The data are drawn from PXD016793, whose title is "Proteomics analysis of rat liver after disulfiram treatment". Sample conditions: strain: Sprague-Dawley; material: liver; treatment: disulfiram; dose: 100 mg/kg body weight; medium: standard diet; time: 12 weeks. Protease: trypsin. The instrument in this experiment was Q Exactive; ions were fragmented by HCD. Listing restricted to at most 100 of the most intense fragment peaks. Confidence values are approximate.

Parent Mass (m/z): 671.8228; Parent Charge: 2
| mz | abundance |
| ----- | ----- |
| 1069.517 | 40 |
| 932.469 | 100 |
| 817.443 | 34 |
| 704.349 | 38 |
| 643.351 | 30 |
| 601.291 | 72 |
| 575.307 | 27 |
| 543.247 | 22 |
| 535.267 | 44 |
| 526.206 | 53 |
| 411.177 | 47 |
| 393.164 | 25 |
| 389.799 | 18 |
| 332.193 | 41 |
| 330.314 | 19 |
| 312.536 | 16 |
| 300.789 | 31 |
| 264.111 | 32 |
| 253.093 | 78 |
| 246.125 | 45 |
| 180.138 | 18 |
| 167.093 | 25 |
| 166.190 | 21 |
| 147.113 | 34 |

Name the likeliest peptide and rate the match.
SWHDIEKDNAK (99%)

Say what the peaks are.
147.11 -> y1+ | 332.19 -> y3+ | 575.31 -> y5+ | 704.35 -> y6+ | 817.44 -> y7+ | 932.47 -> y8+ | 1069.52 -> y9+ | 535.27 -> y9++ | 411.18 -> b3+ | 526.21 -> b4+ | 393.16 -> b3-H2O+ | 246.13 -> a2+ | 253.09 -> int HD

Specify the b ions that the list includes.
b3 and b4.

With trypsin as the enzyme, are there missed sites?
1 (after K7).

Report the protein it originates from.
Protein transport protein SEC23 (Sec23a, F7F6X6), residues 312 to 322.